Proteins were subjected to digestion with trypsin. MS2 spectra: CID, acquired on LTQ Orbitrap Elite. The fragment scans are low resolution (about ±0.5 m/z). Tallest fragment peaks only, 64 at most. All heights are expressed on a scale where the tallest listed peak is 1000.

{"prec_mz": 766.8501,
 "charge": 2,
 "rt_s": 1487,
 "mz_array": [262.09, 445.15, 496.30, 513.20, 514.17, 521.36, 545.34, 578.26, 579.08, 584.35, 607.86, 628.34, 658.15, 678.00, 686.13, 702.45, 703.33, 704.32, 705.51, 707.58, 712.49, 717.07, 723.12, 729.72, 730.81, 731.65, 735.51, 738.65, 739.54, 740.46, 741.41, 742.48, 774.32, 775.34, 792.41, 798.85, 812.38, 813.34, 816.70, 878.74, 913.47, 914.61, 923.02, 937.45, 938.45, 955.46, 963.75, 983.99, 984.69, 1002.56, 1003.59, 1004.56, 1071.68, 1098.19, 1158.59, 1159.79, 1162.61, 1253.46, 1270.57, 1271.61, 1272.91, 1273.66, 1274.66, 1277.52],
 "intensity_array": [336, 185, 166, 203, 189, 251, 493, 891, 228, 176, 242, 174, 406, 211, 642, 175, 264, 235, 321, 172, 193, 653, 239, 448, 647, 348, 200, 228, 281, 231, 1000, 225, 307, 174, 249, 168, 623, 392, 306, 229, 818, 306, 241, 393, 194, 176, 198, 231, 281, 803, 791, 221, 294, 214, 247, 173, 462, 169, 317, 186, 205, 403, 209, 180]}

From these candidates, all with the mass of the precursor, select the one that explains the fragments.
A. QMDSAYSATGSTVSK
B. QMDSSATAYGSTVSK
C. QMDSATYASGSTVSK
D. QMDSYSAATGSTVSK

QMDSSATAYGSTVSK, labeled B.

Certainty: 99%
Peaks accounted for: 445.15 b4-NH3 | 521.36 y5 | 578.26 y6 | 579.08 y6+i | 703.33 b7-H2O | 741.41 y7 | 742.48 y7+i | 774.32 b8-H2O | 792.41 b8 | 812.38 y8 | 813.34 y8+i | 913.47 y9 | 914.61 y9+i | 937.45 b9-H2O | 938.45 b9-H2O+i | 955.46 b9 | 984.69 y10 | 1071.68 y11 | 1158.59 y12 | 1159.79 y12+i | 1273.66 y13 | 1274.66 y13+i